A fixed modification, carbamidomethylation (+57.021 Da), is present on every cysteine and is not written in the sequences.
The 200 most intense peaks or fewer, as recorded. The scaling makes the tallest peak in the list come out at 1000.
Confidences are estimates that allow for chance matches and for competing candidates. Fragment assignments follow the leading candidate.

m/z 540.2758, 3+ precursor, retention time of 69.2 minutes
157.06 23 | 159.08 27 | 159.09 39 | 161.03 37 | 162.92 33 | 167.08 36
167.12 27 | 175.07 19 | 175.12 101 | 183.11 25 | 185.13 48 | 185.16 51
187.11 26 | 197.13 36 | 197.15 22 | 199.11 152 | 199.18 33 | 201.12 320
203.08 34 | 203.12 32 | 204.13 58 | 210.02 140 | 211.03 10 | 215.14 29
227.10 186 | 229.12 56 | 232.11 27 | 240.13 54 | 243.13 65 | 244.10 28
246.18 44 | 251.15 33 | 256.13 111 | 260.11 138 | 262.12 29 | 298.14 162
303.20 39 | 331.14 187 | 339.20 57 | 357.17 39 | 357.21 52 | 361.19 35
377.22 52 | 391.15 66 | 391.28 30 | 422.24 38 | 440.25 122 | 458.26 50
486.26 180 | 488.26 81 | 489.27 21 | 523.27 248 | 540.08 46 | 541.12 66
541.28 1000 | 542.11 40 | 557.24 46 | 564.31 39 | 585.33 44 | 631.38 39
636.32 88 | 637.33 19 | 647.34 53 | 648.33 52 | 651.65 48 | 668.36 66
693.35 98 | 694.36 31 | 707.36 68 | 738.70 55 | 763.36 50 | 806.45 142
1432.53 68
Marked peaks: 246.18 = y2, 377.22 = y3, 636.32 = y5, 707.36 = y6, 229.12 = b2, 357.21 = b3, 486.26 = b4, 585.33 = b5, 488.26 = y4-NH3, 339.20 = b3-H2O, 668.36 = b6-H2O, 201.12 = a2, 458.26 = a4, 298.14 = internal-PEA, 331.14 = internal-AMQ, 557.24 = internal-PEAMQ, 637.33 = y5 iso1
Proposed peptide: DLKEVTPEAMQMVK
P(correct): 0.99
Other candidates: none
Modifications: none
Formula: C69H119N17O23S2
Share of listed intensity explained: 27%
Backbone bonds with an ion: 8 of 13
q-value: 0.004
Residues whose order the peaks leave open: D1-L2, T6-E8, M10-Q11, V13-K14

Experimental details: Experimental condition: organism: Carassius carassius. Enzyme used for proteolysis: trypsin. The instrument was Q Exactive.